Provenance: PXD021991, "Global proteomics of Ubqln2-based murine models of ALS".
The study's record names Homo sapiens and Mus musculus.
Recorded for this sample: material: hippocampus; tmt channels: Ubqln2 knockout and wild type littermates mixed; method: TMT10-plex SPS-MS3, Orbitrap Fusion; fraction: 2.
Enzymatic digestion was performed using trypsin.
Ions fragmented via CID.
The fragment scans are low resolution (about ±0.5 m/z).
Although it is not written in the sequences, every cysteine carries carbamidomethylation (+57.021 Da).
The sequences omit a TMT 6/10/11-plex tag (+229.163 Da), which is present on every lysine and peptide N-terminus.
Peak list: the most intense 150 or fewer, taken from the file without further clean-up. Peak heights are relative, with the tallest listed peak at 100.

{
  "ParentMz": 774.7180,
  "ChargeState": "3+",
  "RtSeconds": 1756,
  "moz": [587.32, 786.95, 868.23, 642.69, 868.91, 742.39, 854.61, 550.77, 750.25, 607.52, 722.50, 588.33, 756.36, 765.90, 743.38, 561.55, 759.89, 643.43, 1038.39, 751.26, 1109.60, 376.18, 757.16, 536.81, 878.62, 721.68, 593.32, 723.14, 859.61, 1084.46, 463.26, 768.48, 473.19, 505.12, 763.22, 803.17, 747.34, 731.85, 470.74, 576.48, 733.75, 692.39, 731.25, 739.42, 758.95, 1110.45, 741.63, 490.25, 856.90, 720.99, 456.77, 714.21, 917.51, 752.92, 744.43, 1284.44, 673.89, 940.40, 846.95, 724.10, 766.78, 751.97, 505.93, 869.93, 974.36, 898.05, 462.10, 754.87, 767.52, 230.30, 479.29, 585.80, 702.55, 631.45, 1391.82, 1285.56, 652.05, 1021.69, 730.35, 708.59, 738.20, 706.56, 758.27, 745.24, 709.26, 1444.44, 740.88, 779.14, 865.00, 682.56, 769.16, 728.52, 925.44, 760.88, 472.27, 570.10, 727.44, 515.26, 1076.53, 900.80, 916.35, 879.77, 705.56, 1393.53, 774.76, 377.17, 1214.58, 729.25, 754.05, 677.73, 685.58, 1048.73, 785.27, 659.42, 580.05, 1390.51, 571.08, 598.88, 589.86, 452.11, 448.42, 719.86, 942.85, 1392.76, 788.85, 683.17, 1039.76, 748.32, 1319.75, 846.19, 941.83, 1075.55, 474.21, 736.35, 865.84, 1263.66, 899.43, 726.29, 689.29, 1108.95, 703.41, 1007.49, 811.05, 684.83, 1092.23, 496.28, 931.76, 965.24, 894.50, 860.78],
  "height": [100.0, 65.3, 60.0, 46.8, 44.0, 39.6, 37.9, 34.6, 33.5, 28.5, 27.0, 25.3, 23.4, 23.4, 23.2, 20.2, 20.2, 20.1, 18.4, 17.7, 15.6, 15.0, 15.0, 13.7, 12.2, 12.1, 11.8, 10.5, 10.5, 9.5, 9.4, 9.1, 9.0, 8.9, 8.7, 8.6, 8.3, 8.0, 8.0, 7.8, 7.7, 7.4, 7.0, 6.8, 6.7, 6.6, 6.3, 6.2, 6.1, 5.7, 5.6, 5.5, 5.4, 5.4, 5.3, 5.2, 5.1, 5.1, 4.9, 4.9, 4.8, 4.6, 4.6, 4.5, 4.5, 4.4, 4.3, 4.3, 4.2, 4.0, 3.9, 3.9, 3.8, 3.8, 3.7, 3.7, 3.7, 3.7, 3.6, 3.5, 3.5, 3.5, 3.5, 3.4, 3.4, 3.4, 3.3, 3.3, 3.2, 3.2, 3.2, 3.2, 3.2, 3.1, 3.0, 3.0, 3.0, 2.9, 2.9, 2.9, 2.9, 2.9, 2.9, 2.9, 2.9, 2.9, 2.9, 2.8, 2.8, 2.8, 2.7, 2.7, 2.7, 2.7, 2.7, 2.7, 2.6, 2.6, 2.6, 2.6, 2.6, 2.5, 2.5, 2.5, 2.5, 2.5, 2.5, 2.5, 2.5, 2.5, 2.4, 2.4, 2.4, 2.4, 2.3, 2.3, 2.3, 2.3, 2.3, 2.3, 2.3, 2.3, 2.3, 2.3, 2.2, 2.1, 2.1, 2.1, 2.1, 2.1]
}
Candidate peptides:
  NEASATHCIACQYPNK (99%)
PTMs: only the fixed ones | Error: +1.0 ppm | Share of listed intensity explained: 41% | Bond coverage: 11 of 15 | From protein: E3 SUMO-protein ligase RanBP2 (Ranbp2, Q9ERU9) | Position in protein: 1571-1586 | Protein's organism: Mus musculus | Measured neutral mass: 2321.132 Da | Residues the ladder does not order: N1-E2, A3-T6
Peaks accounted for: 376.18 [y(1)], 377.17 [y(1) M+1], 473.19 [b(2)], 474.21 [b(2) M+1], 490.25 [y(2)], 550.77 [b(8)²⁺], 587.32 [y(3)], 588.33 [y(3) M+1], 607.52 [b(9)²⁺], 642.69 [b(10)²⁺], 723.14 [b(11)²⁺], 750.25 [y(4)], 751.26 [y(4) M+1], 786.95 [b(12)²⁺], 803.17 [b(6)], 859.61 [b(13)-H2O²⁺], 868.23 [b(13)²⁺], 878.62 [y(5)], 879.77 [y(5) M+1], 940.40 [b(7)], 1038.39 [y(6)], 1109.60 [y(7)], 1110.45 [y(7) M+1]